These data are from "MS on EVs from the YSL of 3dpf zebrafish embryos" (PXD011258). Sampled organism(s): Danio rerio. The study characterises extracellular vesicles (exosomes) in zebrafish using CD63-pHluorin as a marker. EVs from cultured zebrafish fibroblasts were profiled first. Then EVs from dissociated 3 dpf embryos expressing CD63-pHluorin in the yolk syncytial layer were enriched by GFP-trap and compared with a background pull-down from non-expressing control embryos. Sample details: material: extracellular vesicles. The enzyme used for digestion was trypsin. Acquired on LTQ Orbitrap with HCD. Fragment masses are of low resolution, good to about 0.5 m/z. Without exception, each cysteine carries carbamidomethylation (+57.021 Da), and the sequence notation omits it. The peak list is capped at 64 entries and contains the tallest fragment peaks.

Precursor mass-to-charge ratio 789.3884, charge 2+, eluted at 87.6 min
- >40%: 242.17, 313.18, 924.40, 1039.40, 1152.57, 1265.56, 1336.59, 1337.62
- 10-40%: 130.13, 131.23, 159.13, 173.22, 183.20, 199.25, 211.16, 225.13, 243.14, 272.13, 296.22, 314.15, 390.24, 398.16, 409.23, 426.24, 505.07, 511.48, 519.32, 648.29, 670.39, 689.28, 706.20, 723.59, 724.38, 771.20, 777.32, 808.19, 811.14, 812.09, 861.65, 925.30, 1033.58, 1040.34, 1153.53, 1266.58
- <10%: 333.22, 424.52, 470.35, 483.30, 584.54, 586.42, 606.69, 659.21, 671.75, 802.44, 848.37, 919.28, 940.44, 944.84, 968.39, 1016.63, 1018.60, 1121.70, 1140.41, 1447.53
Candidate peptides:
* LQALLDFEEEGGEK (0.99)
Modified residues: none | Mass error: +0.1 ppm | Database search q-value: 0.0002 | Source protein: Major vault protein (mvp, Q6P3L0)
Peak labels: 333.22 [y(3)] | 390.24 [y(4)] | 519.32 [y(5)] | 648.29 [y(6)] | 777.32 [y(7)] | 924.40 [y(8)] | 1039.40 [y(9)] | 1152.57 [y(10)] | 1265.56 [y(11)] | 1336.59 [y(12)] | 242.17 [b(2)] | 313.18 [b(3)] | 426.24 [b(4)] | 225.13 [b(2)-17] | 296.22 [b(3)-17] | 409.23 [b(4)-17] | 925.30 [y(8) M+1] | 1040.34 [y(9) M+1] | 1153.53 [y(10) M+1] | 1266.58 [y(11) M+1] | 1337.62 [y(12) M+1]